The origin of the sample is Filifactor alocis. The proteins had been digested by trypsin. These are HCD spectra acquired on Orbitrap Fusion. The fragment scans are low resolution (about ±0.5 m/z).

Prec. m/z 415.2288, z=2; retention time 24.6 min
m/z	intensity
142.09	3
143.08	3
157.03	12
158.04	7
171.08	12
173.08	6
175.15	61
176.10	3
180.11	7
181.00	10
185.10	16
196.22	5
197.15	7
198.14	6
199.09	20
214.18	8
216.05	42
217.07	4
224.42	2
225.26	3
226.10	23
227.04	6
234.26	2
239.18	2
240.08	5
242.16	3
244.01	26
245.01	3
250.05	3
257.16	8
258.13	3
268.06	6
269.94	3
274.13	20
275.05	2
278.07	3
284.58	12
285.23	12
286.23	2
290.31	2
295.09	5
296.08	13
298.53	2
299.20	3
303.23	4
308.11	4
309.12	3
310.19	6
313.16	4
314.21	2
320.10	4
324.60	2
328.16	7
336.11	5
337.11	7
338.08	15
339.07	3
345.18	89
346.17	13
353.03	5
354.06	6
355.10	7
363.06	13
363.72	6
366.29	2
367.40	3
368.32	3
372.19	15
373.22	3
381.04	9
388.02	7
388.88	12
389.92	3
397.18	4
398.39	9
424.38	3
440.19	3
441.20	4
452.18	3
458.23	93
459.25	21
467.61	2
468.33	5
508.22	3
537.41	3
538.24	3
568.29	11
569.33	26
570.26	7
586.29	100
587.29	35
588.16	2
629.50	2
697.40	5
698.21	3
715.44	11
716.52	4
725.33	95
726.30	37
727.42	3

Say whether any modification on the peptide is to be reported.
None.

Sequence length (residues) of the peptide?
7 residues.

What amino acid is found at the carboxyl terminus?
It is arginine (R).

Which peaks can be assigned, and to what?
586.29 → y5
458.23 → y4
345.18 → y3
175.15 → y1
216.05 → a2
587.29 → y5 iso1
569.33 → y5-17
244.01 → b2
226.10 → b2-18
459.25 → y4 iso1
274.13 → y2
372.19 → b3
157.03 → y1-18
568.29 → y5-18
715.44 → y6
257.16 → y2-17
570.26 → y5-17 iso1
355.10 → b3-17
354.06 → b3-18
716.52 → y6 iso1
441.20 → y4-17
373.22 → b3 iso1
538.24 → b5-18

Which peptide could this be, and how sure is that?
NEQIAVR - 99%

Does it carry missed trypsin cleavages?
Zero missed sites.

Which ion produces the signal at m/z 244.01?
Peak m/z 244.01 -> b2: the first 2 residues (NE), charge 1+.

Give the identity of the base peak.
The peak at m/z 586.29 belongs to y5, i.e. the last 5 residues (QIAVR), charge 1+.